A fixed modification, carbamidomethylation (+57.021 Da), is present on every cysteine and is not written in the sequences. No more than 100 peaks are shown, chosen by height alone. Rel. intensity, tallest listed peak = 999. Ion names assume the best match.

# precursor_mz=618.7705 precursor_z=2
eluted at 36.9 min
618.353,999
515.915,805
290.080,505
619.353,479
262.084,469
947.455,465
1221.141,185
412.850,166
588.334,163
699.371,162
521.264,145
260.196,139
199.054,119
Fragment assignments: 260.20 (y2), 262.08 (a2), 290.08 (b2), 588.33 (y6), 699.37 (y7-17), 947.46 (y9)
Candidates:
#1 CEACQGDGVIK (strong, 90%)
Monoisotopic mass: 1235.5275 Da
Precursor mass error: -0.8 ppm
Species: Pseudomonas aeruginosa
Neutral mass: 1235.526 Da
Order not shown by the fragments: C1-E2, A3-Q5, G6-V9, I10-K11

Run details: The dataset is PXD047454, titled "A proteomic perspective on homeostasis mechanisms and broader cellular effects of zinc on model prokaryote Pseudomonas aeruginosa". The sample was sourced from Pseudomonas aeruginosa PAO1. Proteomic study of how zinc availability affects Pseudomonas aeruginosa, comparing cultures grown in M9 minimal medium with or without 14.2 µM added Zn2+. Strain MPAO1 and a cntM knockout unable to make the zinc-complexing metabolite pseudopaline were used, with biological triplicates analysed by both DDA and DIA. Recorded for this sample: material: cells; medium: M9 minimal medium; time: 16 h (mid-log phase). The protease here was trypsin. Source instrument: Q Exactive.